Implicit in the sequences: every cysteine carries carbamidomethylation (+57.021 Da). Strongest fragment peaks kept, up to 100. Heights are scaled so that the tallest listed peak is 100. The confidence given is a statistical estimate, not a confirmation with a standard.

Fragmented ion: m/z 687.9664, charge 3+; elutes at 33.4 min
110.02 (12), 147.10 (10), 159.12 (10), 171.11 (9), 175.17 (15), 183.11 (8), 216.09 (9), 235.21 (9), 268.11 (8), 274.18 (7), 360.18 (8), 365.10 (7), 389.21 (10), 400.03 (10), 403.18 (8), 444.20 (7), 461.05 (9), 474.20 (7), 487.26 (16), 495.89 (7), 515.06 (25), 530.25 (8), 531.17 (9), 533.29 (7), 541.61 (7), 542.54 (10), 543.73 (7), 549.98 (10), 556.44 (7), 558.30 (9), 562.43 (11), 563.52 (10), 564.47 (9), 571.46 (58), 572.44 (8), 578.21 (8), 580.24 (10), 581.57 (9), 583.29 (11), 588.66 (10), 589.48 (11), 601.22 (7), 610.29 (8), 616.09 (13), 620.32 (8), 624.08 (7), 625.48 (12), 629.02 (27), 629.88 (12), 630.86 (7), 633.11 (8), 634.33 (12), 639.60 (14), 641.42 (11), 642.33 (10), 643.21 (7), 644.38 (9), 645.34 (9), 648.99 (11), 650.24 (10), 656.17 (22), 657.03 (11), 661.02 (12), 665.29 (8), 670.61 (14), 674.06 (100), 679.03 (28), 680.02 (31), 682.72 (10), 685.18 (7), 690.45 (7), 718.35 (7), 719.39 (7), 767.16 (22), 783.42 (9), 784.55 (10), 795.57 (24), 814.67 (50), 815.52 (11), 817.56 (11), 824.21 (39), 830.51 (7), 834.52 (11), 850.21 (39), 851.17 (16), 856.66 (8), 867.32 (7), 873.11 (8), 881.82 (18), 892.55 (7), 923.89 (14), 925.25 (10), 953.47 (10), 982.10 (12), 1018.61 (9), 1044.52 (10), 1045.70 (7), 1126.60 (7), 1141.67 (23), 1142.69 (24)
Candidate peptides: {"TDM[Oxidation]AGYEHPPLSADEGAER": 0.99}
Modified residues: oxidation on M3; Error: +1.4 ppm; Explained intensity: 19%; Bonds covered: 8 of 18; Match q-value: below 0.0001; Protein: Carbonyl reductase 1, putative (TGME49_290890, S8F089); Residues: 336-354; Precursor neutral mass: 2060.877 Da; Residues whose order the peaks leave open: T1-D2, G5-H8, S12-E18
Peak annotations: 110.02: H immonium | 175.17: y1 | 558.30: b10(2+) | 571.46: y11(2+) | 814.67: y15(2+) | 834.52: y8 | 850.21: y16(2+) | 923.89: y17(2+) | 1044.52: y10 | 1045.70: y10 13C | 1141.67: y11

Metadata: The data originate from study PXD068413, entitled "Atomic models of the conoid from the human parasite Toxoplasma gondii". Sampled organism(s): Toxoplasma gondii. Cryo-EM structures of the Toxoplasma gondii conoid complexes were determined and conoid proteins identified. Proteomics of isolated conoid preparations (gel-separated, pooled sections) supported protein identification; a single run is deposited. Peptides were produced with trypsin as the protease. Source instrument: Orbitrap Eclipse. The fragment scans are low resolution (about ±0.5 m/z).